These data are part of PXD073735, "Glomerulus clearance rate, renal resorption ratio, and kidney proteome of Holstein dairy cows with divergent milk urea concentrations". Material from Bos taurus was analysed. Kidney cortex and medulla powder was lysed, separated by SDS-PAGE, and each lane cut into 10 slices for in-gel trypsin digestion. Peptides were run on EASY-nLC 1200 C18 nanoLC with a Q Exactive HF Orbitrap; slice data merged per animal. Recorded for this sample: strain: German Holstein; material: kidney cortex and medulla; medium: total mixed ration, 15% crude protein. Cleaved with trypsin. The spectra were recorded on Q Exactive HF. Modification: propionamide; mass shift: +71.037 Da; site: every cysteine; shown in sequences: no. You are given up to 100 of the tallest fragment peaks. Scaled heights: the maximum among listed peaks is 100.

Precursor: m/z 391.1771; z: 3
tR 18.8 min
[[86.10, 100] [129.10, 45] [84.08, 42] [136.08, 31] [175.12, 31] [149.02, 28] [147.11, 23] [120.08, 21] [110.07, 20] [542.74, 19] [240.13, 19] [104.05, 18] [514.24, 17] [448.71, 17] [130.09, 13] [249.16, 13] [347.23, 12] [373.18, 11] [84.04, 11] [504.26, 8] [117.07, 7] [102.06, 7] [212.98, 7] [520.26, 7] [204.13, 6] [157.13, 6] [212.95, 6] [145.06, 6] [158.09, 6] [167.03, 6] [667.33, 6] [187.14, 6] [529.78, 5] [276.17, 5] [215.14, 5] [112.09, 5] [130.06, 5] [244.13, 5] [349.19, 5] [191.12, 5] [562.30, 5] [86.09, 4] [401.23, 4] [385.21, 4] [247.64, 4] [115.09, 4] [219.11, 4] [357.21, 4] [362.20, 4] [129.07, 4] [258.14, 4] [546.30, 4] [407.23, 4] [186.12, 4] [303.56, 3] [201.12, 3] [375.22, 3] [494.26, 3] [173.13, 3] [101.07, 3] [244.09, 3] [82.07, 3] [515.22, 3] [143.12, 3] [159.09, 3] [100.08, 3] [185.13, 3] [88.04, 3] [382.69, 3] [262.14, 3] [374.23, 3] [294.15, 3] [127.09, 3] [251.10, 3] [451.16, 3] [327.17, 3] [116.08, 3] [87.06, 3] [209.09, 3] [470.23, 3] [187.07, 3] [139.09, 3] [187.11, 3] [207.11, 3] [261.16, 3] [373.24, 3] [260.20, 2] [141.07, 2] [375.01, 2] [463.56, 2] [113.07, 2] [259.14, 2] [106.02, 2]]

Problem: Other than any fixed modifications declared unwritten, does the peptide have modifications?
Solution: Nope.

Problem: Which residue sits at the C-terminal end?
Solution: R, arginine.

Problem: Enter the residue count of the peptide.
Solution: 10 residues in total.

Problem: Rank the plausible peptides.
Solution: SGMDATDRYR 0.95

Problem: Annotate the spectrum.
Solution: 136.08 Y immonium | 175.12 y1 | 542.74 y9++ | 104.05 M immonium | 514.24 y8++ | 448.71 y7++ | 117.07 a2 | 145.06 b2 | 158.09 y1-NH3 | 112.09 R-NH3 immonium | 247.64 y3++ | 88.04 D immonium | 382.69 y6-NH3++

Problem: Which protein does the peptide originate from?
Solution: Sulfatase N-terminal domain-containing protein (LOC516494, A0ABI0NMJ8), residues 105 to 114.